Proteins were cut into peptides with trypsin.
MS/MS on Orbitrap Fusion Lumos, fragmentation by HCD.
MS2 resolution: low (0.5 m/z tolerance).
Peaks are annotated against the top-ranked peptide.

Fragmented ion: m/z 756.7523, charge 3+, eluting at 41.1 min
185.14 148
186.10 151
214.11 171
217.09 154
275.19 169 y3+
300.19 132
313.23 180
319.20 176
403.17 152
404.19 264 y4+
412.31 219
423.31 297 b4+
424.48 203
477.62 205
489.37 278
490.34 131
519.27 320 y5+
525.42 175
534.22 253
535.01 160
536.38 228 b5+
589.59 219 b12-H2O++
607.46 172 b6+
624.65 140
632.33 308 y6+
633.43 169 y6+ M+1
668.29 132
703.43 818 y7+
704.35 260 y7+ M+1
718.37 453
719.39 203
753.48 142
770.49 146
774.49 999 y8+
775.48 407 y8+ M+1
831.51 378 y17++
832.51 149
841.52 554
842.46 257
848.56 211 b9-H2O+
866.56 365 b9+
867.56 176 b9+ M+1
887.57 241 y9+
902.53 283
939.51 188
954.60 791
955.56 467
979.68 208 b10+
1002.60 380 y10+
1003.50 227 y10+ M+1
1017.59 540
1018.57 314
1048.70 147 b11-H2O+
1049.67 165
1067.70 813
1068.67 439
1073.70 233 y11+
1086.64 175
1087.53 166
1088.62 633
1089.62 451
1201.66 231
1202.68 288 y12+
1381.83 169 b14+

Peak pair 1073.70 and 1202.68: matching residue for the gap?
Here the gap is 128.98, a match for glutamate (E) with its residue mass of 129.04.

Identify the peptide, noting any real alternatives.
IPIVIATTGLSEADLAAIDEGAK [very high]